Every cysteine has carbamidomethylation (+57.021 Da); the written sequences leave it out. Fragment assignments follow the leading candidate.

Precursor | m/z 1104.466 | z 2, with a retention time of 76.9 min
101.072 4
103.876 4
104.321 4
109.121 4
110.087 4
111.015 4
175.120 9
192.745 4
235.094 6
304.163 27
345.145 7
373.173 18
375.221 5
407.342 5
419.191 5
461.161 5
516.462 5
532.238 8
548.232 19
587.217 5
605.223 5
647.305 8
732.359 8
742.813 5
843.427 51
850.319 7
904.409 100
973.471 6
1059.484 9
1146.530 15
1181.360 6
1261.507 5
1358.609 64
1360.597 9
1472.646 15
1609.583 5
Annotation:
175.120,y1
304.163,y2
419.191,y3
548.232,y4
647.305,y5
843.427,y7
1059.484,y9
1146.530,y10
1358.609,y12
1472.646,y13
850.319,b7
461.161,b4-H2O
235.094,a2
345.145,int SEQ
101.072,imm Q
Peptide: MMSEQENPDSSEPVVEDER
How sure: very strong, 99%
PTMs: none | Molecular formula: C87H138N24O39S2 | Monoisotopic mass: 2206.8994 Da | Matched intensity: 53% | Species: Homo sapiens

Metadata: The sample was obtained from Homo sapiens. Recorded for this sample: method: Q Exactive, LC-MS/MS. Method used for fragmentation: HCD.